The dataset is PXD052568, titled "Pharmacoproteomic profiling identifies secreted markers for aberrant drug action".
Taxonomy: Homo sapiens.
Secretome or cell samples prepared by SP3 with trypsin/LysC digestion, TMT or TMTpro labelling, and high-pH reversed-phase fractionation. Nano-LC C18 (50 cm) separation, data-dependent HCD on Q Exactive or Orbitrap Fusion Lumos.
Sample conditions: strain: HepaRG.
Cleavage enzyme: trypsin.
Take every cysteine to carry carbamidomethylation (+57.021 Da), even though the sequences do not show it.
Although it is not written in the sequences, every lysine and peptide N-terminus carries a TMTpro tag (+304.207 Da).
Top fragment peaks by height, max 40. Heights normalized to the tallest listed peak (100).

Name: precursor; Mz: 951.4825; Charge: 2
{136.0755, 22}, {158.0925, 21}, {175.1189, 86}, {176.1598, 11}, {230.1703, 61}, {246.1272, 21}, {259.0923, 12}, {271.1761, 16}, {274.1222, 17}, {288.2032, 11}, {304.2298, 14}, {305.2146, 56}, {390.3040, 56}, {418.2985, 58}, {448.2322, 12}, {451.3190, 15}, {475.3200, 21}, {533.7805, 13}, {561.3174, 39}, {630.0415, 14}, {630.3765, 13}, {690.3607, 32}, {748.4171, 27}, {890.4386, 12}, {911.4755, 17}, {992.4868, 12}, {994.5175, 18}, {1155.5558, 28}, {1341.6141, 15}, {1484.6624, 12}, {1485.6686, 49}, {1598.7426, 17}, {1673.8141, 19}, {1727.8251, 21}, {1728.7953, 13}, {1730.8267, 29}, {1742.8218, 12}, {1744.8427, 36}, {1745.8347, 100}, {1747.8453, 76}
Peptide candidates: {"LGSGEYTAEELCIR": "near certain"}
PTMs: only the fixed ones | Chemical formula: C75[13C]7H133N19[15N]2O28S | Monoisotopic mass: 1900.9525 Da | Matched intensity: 50% | Taxon: Homo sapiens | Neutral mass: 1900.950 Da | Order not fixed by the main ion series: S3-E5, A8-E9
Fragment matches:
y1 175.12
y2 288.20
y3 448.23
y4 561.32
y5 690.36
y7 890.44
y13 1484.66
b1 418.30
b2 475.32
b5 748.42
b6 911.48
y1-NH3 158.09
y2-NH3 271.18
b7-H2O 994.52
a1 390.30
LC-CO internal 246.13
EE internal 259.09
LC internal 274.12
Y immonium 136.08
whole tag 305.21